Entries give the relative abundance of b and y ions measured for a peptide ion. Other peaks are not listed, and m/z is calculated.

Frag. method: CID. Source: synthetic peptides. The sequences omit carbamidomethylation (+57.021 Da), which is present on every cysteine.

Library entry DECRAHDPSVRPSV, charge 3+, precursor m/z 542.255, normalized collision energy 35
205.1183 1 y(2)
245.0768 14 b(2)
279.1739 1 y(5)^2+
281.1079 1 b(4)^2+
302.1711 9 y(3)
322.6899 3 y(6)^2+
371.2163 349 y(7)^2+
385.1559 141 b(6)^2+
405.1075 6 b(3)
428.7298 31 y(8)^2+
442.6694 999 b(7)^2+
458.2722 18 y(4)
491.1958 7 b(8)^2+
497.2592 17 y(9)^2+
532.7778 7 y(10)^2+
557.3406 36 y(5)
561.2086 13 b(4)
584.2460 3 b(10)^2+
610.8284 10 y(11)^2+
632.2457 35 b(5)
644.3726 69 y(6)
662.2966 10 b(11)^2+
690.8437 32 y(12)^2+
710.8229 1 b(12)^2+
741.4254 598 y(7)
754.3390 3 b(13)^2+
755.3650 1 y(13)^2+
769.3046 46 b(6)
856.4523 43 y(8)
884.3315 112 b(7)
981.3843 1 b(8)
993.5112 1 y(9)
1064.5483 1 y(10)
1068.4164 1 b(9)
1167.4847 1 b(10)

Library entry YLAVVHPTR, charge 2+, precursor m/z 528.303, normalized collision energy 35
175.1190 60 y(1)
255.6428 48 y(4)^2+
276.1666 32 y(2)
277.1547 237 b(2)
305.1770 33 y(5)^2+
342.1974 167 b(6)^2+
348.1918 326 b(3)
354.7112 156 y(6)^2+
373.2194 582 y(3)
390.2298 911 y(7)^2+
441.2476 4 b(8)^2+
446.7718 57 y(8)^2+
447.2602 363 b(4)
510.2783 999 y(4)
546.3286 103 b(5)
609.3467 770 y(5)
683.3875 357 b(6)
708.4152 346 y(6)
779.4523 552 y(7)
780.4403 135 b(7)
881.4880 45 b(8)
892.5363 19 y(8)

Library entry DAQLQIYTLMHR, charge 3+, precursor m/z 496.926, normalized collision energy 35
175.1190 131 y(1)
187.0713 92 b(2)
222.1128 8 y(3)^2+
312.1779 14 y(2)
315.1299 67 b(3)
329.1787 53 y(5)^2+
410.7104 118 y(6)^2+
428.2140 53 b(4)
443.2184 23 y(3)
467.2524 290 y(7)^2+
531.2817 287 y(8)^2+
556.2725 83 b(5)
556.3024 83 y(4)
587.8237 999 y(9)^2+
651.8530 875 y(10)^2+
657.3501 48 y(5)
669.3566 43 b(6)
687.3715 47 y(11)^2+
820.4134 35 y(6)
832.4199 6 b(7)
933.4677 2 b(8)
933.4975 2 y(7)

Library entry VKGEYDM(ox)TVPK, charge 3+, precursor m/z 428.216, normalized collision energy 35
147.1128 65 y(1)
222.6445 22 y(4)^2+
228.1707 225 b(2)
244.1656 999 y(2)
289.1526 55 b(5)^2+
296.1622 181 y(5)^2+
343.2340 166 y(3)
346.6661 312 b(6)^2+
353.6756 121 y(6)^2+
414.2347 99 b(4)
420.1838 286 b(7)^2+
435.2073 95 y(7)^2+
444.2816 382 y(4)
470.7077 120 b(8)^2+
499.7286 1 y(8)^2+
520.2419 393 b(9)^2+
528.2393 341 y(9)^2+
568.7682 85 b(10)^2+
577.2980 104 b(5)
591.3171 169 y(5)
592.2868 330 y(10)^2+
692.3250 149 b(6)
706.3440 45 y(6)
839.3604 25 b(7)
869.4073 20 y(7)
940.4081 31 b(8)
1039.4764 7 b(9)

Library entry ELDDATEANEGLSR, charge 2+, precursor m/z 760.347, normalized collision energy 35
243.1339 13 b(2)
262.1510 225 y(2)
358.1609 26 b(3)
375.2350 80 y(3)
432.2565 425 y(4)
438.2145 18 y(8)^2+
473.1878 50 b(4)
524.2569 13 y(10)^2+
544.2249 177 b(5)
561.2991 291 y(5)
581.7704 48 y(11)^2+
639.2839 108 y(12)^2+
645.2726 164 b(6)
675.3420 666 y(6)
695.8259 16 y(13)^2+
746.3792 999 y(7)
774.3152 118 b(7)
845.3523 179 b(8)
875.4218 820 y(8)
959.3953 112 b(9)
976.4694 971 y(9)
1047.5065 221 y(10)
1088.4379 134 b(10)
1145.4594 56 b(11)
1162.5334 141 y(11)
1258.5433 175 b(12)
1277.5604 169 y(12)
1345.5754 55 b(13)
1390.6445 3 y(13)

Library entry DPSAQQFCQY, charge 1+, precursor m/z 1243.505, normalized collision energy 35
371.1561 5 b(4)
470.1704 48 y(3)
499.2147 65 b(5)
617.2388 59 y(4)
627.2733 279 b(6)
745.2974 143 y(5)
774.3417 679 b(7)
873.3560 142 y(6)
934.3723 488 b(8)
944.3931 110 y(7)
1031.4250 97 y(8)
1062.4309 999 b(9)
1128.4779 107 y(9)